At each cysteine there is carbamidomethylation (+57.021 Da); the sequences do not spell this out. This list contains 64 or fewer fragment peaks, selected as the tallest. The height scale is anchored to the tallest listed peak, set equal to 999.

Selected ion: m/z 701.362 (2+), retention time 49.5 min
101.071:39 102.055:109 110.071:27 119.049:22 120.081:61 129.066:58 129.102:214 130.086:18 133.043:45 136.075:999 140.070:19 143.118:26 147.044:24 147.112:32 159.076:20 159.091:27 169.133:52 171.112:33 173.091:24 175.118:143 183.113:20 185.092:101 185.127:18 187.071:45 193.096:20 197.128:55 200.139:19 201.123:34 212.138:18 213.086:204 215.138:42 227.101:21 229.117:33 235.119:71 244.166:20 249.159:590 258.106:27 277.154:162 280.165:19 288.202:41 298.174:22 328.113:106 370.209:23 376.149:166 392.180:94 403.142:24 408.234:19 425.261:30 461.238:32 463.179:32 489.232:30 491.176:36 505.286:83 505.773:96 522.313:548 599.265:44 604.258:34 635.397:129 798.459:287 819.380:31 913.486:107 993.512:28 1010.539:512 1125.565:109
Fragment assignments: y1 175.118 | y2 288.202 | y3 425.261 | y4 522.313 | y5 635.397 | y6 798.459 | y7 913.486 | y8 1010.539 | y8++ 505.773 | y9 1125.565 | b2 277.154 | b3 392.180 | b4 489.232 | b5 604.258 | y3-NH3 408.234 | y4-NH3 505.286 | y8-NH3 993.512 | a2 249.159 | a4 461.238 | int. DP-CO 185.092 | int. LD-CO 201.123 | int. DP 213.086 | int. LD 229.117 | int. PH 235.119 | int. DPD 328.113 | int. PDY 376.149 | int. DPDY 491.176 | imm. H 110.071 | imm. Y 136.075
Peptide call: YLDPDYLPHLR 99%
Formula: C66H96N16O18 | Bond coverage: 9 of 10 | Species: Phaeodactylum tricornutum | Neutral mass: 1400.709 Da | Order not fixed by the main ion series: Y1-L2

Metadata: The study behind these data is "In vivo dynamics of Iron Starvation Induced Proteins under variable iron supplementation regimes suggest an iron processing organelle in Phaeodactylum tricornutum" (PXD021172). Material from Phaeodactylum tricornutum was analysed. Sample conditions: material: cells. enzyme=trypsin. Instrument: Q Exactive Plus.